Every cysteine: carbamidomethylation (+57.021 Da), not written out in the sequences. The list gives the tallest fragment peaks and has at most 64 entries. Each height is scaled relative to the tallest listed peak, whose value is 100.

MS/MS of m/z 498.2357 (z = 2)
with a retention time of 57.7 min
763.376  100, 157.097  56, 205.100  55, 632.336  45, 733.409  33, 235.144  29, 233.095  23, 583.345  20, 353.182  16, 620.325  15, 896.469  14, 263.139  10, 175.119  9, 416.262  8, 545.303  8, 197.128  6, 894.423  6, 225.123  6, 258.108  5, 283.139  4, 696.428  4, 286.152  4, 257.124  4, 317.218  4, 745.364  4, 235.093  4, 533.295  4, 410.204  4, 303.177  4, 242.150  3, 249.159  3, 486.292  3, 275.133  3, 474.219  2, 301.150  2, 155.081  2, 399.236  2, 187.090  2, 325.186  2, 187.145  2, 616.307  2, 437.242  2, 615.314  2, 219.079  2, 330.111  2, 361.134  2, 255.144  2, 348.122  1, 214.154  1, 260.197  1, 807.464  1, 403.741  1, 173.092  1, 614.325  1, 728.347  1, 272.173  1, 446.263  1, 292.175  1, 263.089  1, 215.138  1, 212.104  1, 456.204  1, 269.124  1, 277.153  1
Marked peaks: {"175.12": "y1+", "303.18": "y2+", "416.26": "y3+", "545.30": "y4+", "632.34": "y5+", "763.38": "y6+", "894.42": "y7+", "233.10": "b2+", "286.15": "y2-NH3+", "399.24": "y3-NH3+", "614.33": "y5-H2O+", "615.31": "y5-NH3+", "745.36": "y6-H2O+", "205.10": "a2+", "214.15": "int. LQ-CO", "219.08": "int. MS", "235.09": "int. MM-CO", "242.15": "int. LQ", "263.09": "int. MM", "330.11": "int. MSE-H2O", "348.12": "int. MSE"}
Peptide: TMMSELQR
Match confidence: 0.99
Modified residues: none | Monoisotopic mass: 994.4576 Da | Error: -0.7 ppm | Intensity explained: 51% | Bond coverage: 7 of 7 | Protein: NADH-quinone oxidoreductase subunit C/D 1 (nuoC1, O66826) | Taxon: Aquifex aeolicus
Likely interfering peptide: ATQLPPELK, charge 2, m/z 498.79; its peaks: b2+ 173.09, y2+ 260.20, b3+ 301.15, y4+ 486.29, y5+ 583.35, y6+ 696.43

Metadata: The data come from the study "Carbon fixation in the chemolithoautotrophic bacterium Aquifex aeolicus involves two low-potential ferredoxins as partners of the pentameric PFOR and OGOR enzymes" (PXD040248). The origin of the sample is Aquifex aeolicus. Protein cleavage by trypsin. MS instrument: Q Exactive | fragmentation: HCD.